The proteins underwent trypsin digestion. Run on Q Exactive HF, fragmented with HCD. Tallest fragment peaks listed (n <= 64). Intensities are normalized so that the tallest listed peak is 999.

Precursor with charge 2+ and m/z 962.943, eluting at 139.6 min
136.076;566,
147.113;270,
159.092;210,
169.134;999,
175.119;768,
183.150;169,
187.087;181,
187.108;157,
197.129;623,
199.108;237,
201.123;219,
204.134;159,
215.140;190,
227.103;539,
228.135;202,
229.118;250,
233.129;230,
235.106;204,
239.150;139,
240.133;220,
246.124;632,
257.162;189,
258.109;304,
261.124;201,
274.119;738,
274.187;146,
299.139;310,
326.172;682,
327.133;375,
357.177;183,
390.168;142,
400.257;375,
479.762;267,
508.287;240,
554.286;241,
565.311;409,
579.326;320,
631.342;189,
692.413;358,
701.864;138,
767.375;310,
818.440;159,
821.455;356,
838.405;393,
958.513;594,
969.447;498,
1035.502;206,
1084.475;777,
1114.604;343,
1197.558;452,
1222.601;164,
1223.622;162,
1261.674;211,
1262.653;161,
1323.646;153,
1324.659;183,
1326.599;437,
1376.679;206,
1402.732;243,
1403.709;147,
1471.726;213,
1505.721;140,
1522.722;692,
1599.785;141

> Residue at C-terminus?
R, arginine.

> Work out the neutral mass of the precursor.
1923.871 Da. Working: subtract the proton mass 1.00728 from the m/z, then multiply by 2.

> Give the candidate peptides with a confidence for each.
1. SWEPVELDMASDYQVR (99%)

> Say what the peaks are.
* 136.076 = Y immonium
* 159.092 = W immonium
* 175.119 = y1
* 246.124 = a2
* 257.162 = y2-NH3
* 274.119 = b2
* 274.187 = y2
* 326.172 = int(EPV)
* 554.286 = int(PVELD)
* 565.311 = y4
* 767.375 = y6
* 838.405 = y7
* 969.447 = y8
* 1084.475 = y9
* 1197.558 = y10
* 1326.599 = y11
* 1522.722 = y13

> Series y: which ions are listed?
y1, y2, y4, y6, y7, y8, y9, y10, y11 and y13.